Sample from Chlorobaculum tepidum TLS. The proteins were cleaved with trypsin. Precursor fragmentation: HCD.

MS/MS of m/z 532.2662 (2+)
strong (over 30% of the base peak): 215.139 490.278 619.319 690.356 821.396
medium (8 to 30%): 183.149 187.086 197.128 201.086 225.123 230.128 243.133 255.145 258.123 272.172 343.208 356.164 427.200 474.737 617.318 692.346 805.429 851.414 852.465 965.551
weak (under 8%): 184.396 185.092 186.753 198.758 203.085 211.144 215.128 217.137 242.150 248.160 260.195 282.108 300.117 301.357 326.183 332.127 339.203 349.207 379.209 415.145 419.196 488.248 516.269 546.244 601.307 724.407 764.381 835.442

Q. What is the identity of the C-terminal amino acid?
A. It is arginine (R).

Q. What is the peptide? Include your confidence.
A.
- EIMAEFAPR | near certain

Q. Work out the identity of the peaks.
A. [(821.396, "y7"), (215.139, "a2"), (690.356, "y6"), (490.278, "y4"), (619.319, "y5"), (356.164, "b3-H2O"), (255.145, "y2-NH3"), (272.172, "y2"), (243.133, "b2"), (343.208, "y3"), (201.086, "internal AE"), (427.200, "b4-H2O"), (225.123, "b2-H2O"), (332.127, "internal MAE"), (203.085, "internal MA"), (601.307, "y5-H2O"), (326.183, "y3-NH3")]

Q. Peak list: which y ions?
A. y2, y3, y4, y5, y6 and y7.

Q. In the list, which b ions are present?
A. b2.